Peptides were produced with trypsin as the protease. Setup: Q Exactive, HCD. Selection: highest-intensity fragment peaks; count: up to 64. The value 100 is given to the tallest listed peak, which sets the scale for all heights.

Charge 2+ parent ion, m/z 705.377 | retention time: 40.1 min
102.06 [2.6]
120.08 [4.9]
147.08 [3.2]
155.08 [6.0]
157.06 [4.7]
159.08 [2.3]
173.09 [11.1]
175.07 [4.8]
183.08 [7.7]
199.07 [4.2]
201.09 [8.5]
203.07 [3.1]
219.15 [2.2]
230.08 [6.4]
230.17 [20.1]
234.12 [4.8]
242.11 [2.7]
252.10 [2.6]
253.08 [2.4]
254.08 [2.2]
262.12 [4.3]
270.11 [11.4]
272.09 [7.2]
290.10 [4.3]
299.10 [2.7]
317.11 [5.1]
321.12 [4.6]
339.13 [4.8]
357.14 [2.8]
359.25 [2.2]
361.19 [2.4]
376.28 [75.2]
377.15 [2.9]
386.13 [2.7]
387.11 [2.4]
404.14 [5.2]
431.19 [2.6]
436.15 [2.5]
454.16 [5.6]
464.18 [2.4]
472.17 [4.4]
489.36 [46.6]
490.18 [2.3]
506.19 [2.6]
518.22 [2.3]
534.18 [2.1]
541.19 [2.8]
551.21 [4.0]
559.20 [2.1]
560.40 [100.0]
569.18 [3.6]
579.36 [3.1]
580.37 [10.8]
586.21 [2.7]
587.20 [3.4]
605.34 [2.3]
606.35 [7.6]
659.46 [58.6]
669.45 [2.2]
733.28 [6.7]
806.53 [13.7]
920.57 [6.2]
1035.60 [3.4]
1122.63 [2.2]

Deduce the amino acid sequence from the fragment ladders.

Precursor at m/z 705.377 and 2+, hence neutral mass 1408.739 Da.

y series, C-terminal residue first, counted from water plus a proton (19.018):
y1 376.28: +357.26 = K(+229.16)
y2 489.36: +113.08 = L/I
y3 560.40: +71.04 = A
y4 659.46: +99.06 = V
y5 806.53: +147.07 = F
y6 920.57: +114.04 = N
y7 1035.60: +115.03 = D
y8 1122.63: +87.03 = S
Subtract the last y ion from the whole peptide (MH+): 287.12 = possibly T + W (order not shown)

Here is the b series, read from the N-terminus and starting from a proton (1.007):
b2 201.09: +200.08 = possibly A + E (order not shown)
b? 490.18: +289.09 = possibly C(+57.02) + E (order not shown)

Given the precursor mass, the b ion at 201.09 and the y ion at 1122.63 break bonds that are 87.03 apart: S

That gives [200.08]SSDNFVALK(+229.16); these steps do not settle the rest. I and L are not distinguished.

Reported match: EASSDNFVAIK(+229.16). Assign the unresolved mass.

200.08 = EA (calculated 200.080)
Its calculated mass is 1408.740 Da, and the precursor gives 1408.739.

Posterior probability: 0.99
Peak annotations: a1 = 102.06 | imm. F = 120.08 | int SS-CO = 147.08 | int SS-H2O = 157.06 | int AS = 159.08 | a2 = 173.09 | int SS = 175.07 | b2-H2O = 183.08 | b2 = 201.09 | int SD = 203.07 | int DN = 230.08 | cleaved tag = 230.17 | int NF-CO = 234.12 | int NF = 262.12 | b3-H2O = 270.11 | int SSD-H2O = 272.09 | int SSD = 290.10 | int SDN-H2O = 299.10 | int SDN = 317.11 | b4-H2O = 357.14 | y1-NH3 = 359.25 | int NFV = 361.19 | y1 = 376.28 | int DNF = 377.15 | int SSDN = 404.14 | int SDNF = 464.18 | b5-H2O = 472.17 | y2 = 489.36 | b5 = 490.18 | y3 = 560.40 | b6-H2O = 586.21 | b6-NH3 = 587.20 | y4 = 659.46 | b7-H2O = 733.28 | y5 = 806.53 | y6 = 920.57 | y7 = 1035.60 | y8 = 1122.63